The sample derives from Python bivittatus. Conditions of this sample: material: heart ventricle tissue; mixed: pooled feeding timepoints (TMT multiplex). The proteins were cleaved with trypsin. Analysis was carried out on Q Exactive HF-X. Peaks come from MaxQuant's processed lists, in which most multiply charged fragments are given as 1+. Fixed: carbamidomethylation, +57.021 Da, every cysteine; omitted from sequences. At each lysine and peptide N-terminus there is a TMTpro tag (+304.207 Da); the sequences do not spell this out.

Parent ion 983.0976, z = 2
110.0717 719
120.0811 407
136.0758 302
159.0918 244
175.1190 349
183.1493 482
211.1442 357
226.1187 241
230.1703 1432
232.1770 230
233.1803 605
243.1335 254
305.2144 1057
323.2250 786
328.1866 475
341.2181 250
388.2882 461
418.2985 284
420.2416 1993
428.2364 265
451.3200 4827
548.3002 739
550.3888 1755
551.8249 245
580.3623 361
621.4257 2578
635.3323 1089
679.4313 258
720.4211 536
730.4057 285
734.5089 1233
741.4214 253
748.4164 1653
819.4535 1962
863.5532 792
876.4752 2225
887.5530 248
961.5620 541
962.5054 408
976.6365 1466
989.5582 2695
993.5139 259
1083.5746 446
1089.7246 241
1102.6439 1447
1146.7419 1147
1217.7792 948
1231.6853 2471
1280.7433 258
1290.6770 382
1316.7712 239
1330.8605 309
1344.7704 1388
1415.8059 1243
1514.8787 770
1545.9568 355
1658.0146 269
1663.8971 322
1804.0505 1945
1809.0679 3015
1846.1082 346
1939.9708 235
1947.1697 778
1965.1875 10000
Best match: DQSLAGILEIAVK (99%)
Formula: C76[13C]14H155N17[15N]4O26 | Calculated mass: 1964.1803 Da | Error: +0.2 ppm | Species: Python bivittatus | Neutral mass: 1964.181 Da | Order not fixed by the main ion series: none
Matched peaks: y1 +K (451.3200) | y2 +V (550.3888) | y3 +A (621.4257) | y4 +I (734.5089) | y5 +E (863.5532) | y6 +L (976.6365) | y7 +I (1089.7246) | y8 +G (1146.7419) | y9 +A (1217.7792) | y10 +L (1330.8605) | y12 +QS (1545.9568) | b1 +D (420.2416) | b2 +Q (548.3002) | b3 +S (635.3323) | b4 +L (748.4164) | b5 +A (819.4535) | b6 +G (876.4752) | b7 +I (989.5582) | b8 +L (1102.6439) | b9 +E (1231.6853) | b10 +I (1344.7704) | b11 +A (1415.8059) | b12 +V (1514.8787) | b4-H2O (730.4057) | a4 (720.4211) | a7 (961.5620) | a10 (1316.7712) | p (1965.1875) | int(LE) (243.1335) | cleaved tag (305.2144)